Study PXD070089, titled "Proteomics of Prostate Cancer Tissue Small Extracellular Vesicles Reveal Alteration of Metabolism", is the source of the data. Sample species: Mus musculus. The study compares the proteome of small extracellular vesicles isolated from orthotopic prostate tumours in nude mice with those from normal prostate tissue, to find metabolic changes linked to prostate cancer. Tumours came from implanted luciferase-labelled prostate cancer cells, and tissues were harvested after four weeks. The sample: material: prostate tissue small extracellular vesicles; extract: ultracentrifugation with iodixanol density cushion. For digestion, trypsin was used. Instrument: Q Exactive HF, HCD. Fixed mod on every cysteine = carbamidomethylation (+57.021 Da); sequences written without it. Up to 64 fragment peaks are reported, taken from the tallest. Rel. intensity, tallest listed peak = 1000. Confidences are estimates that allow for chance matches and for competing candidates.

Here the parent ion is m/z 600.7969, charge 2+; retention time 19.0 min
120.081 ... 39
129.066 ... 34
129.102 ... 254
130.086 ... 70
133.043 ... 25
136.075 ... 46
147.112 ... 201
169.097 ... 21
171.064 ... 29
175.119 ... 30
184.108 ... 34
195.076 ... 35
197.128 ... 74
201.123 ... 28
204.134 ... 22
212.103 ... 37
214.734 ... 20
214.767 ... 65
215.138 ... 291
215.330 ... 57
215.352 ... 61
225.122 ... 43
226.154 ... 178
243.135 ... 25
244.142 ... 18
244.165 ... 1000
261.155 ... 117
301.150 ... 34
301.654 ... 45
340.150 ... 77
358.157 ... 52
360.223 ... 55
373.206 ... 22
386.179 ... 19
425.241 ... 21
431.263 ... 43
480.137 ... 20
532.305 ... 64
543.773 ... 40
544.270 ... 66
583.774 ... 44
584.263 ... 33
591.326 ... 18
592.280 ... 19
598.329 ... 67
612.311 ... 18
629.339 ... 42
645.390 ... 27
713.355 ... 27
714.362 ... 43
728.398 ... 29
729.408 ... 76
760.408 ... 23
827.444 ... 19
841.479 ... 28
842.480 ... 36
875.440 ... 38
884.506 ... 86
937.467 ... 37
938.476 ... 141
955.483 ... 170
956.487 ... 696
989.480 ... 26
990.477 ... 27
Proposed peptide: NPNDDLTAVGGK
Confidence: firm
Modifications: none; Monoisotopic mass: 1199.5782 Da; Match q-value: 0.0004; Order not fixed by the main ion series: none
Annotation:
120.081 ... 39 = unknown
129.066 ... 34 = unknown
129.102 ... 254 = y1-H2O+
130.086 ... 70 = y1-NH3+
133.043 ... 25 = unknown
136.075 ... 46 = unknown
147.112 ... 201 = y1+
169.097 ... 21 = unknown
171.064 ... 29 = unknown
175.119 ... 30 = unknown
184.108 ... 34 = a2+
195.076 ... 35 = b2-NH3+
197.128 ... 74 = unknown
201.123 ... 28 = unknown
204.134 ... 22 = y2+
212.103 ... 37 = b2+
214.734 ... 20 = unknown
214.767 ... 65 = unknown
215.138 ... 291 = unknown
215.330 ... 57 = unknown
215.352 ... 61 = unknown
225.122 ... 43 = unknown
226.154 ... 178 = unknown
243.135 ... 25 = unknown
244.142 ... 18 = unknown
244.165 ... 1000 = unknown
261.155 ... 117 = y3+
301.150 ... 34 = unknown
301.654 ... 45 = unknown
340.150 ... 77 = unknown
358.157 ... 52 = unknown
360.223 ... 55 = y4+
373.206 ... 22 = unknown
386.179 ... 19 = unknown
425.241 ... 21 = unknown
431.263 ... 43 = y5+
480.137 ... 20 = unknown
532.305 ... 64 = y6+
543.773 ... 40 = y11++
544.270 ... 66 = unknown
583.774 ... 44 = unknown
584.263 ... 33 = unknown
591.326 ... 18 = unknown
592.280 ... 19 = precursor-NH3++
598.329 ... 67 = unknown
612.311 ... 18 = unknown
629.339 ... 42 = unknown
645.390 ... 27 = y7+
713.355 ... 27 = unknown
714.362 ... 43 = unknown
728.398 ... 29 = unknown
729.408 ... 76 = unknown
760.408 ... 23 = y8+
827.444 ... 19 = unknown
841.479 ... 28 = unknown
842.480 ... 36 = unknown
875.440 ... 38 = y9+
884.506 ... 86 = unknown
937.467 ... 37 = unknown
938.476 ... 141 = unknown
955.483 ... 170 = unknown
956.487 ... 696 = unknown
989.480 ... 26 = y10+
990.477 ... 27 = y10+ isotope